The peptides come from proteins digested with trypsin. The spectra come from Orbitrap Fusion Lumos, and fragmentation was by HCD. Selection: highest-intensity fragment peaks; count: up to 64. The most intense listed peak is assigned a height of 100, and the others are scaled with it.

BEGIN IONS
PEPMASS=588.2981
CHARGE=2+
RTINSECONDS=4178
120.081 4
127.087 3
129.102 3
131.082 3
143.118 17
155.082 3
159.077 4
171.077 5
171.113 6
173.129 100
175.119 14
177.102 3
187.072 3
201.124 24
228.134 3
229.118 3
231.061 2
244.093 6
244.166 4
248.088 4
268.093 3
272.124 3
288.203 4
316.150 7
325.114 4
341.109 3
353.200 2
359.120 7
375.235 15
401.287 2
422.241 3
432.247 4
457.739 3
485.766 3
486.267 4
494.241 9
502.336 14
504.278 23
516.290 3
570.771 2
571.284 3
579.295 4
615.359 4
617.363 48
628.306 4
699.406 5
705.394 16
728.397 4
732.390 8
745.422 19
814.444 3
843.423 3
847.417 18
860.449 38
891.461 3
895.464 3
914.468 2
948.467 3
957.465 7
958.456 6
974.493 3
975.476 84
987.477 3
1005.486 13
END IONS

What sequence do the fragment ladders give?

The 2+ precursor at m/z 588.2981 corresponds to a neutral mass of 1174.582 Da.

y series (read from the C-terminus; start 19.018, water plus a proton):
y1 175.119: +156.101 = R
y2 288.203: +113.084 = L/I
y3 401.287: +113.084 = L/I
y4 502.336: +101.049 = T
y5 617.363: +115.027 = perhaps D
y6 732.390: +115.027 = D
y7 847.417: +115.027 = D
y8 948.467: +101.050 = T
y9 1005.486: +57.019 = G
What is left from the last y ion to MH+: 170.10 = a gap, perhaps A + V, or G + L/I

Beginning at a proton (1.007), read the b ions from the N-terminus:
b2 171.113: +170.106 = a gap, perhaps A + V, or G + L/I
b3 228.134: +57.021 = G

Together the steps give [170.106]GTDD[115.027]TLLR, with each open stretch written as its mass. Mass does not tell L from I, so L stands for either.

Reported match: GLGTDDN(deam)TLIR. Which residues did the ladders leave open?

170.106 = GL (calculated 170.106)
115.027 = N(deam) (calculated 115.027)
The peptide's calculated mass is 1174.583 Da.

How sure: 0.99
Marked peaks:
y5: 617.363
y7: 847.417
a2: 143.118
y1: 175.119
y4: 502.336
y9: 1005.486
y9-H2O²⁺: 494.241
y6: 732.390
b2: 171.113
y2: 288.203
precursor-H2O²⁺: 579.295
b3: 228.134
y8: 948.467
y9-H2O: 987.477
y3: 401.287